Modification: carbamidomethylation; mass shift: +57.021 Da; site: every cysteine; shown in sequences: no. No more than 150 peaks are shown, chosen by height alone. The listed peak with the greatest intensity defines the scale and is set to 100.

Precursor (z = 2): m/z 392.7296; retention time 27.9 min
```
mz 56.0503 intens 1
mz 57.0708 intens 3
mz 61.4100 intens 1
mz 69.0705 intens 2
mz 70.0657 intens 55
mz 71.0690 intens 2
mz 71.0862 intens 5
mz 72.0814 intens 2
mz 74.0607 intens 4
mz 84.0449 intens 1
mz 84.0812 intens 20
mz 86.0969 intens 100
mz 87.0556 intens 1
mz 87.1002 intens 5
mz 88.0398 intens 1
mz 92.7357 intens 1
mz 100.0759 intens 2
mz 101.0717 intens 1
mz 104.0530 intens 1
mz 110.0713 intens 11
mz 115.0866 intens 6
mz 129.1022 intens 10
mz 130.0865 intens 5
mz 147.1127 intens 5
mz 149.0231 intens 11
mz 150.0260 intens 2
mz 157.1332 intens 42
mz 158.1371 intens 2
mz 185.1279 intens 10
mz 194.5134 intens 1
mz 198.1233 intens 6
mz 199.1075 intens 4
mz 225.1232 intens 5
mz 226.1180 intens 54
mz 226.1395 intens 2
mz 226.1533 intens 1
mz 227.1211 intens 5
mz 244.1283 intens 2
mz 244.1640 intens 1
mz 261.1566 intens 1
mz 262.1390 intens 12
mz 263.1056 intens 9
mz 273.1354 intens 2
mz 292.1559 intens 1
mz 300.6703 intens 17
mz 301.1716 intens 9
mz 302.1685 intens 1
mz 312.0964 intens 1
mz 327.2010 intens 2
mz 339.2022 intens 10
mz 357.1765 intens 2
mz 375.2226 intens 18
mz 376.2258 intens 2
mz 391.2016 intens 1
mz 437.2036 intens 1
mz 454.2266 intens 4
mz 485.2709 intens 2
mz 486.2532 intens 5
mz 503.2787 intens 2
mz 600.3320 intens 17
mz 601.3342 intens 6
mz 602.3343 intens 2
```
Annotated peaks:
y1 +K	147.1127
y2 +D	262.1390
y3 +I	375.2226
y4 +Q	503.2787
y5 +P	600.3320
y5 2+	300.6703
b2 +AI	185.1279
y1-H2O	129.1022
y1-NH3	130.0865
y2-H2O	244.1283
y4-H2O	485.2709
y4-NH3	486.2532
y5-NH3 2+	292.1559
a2	157.1332
int PQ-CO	198.1233
int PQ	226.1180
int IPQ	339.2022
int QID	357.1765
int PQID	454.2266
immonium P	70.0657
immonium Q-NH3	84.0449
immonium K-NH3	84.0812
immonium L/I	86.0969
immonium D	88.0398
immonium Q	101.0717
immonium P 13C	71.0690
immonium L/I 13C	87.1002
a2 13C	158.1371
int PQ 13C	227.1211
y5 2+ 13C	301.1716
y3 13C	376.2258
y5 13C	601.3342
y5 13C2	602.3343
Proposed sequence: AIPQIDK
ID confidence: high
Modified residues: none
Chemical formula: C35H61N9O11
Calculated mass: 783.4491 Da
Organism: Schistosoma japonicum
Precursor neutral mass: 783.445 Da
Cleavage: one end was not made by the enzyme
Residues whose order the peaks leave open: A1-I2

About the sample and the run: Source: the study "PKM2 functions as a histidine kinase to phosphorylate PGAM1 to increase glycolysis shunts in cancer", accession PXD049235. Derived from Homo sapiens. Recorded for this sample: strain: A549; material: cells; extract: PGAM1 immunoprecipitate, in-gel digest. Protease: trypsin. Spectra were recorded on Q Exactive HF using HCD fragmentation.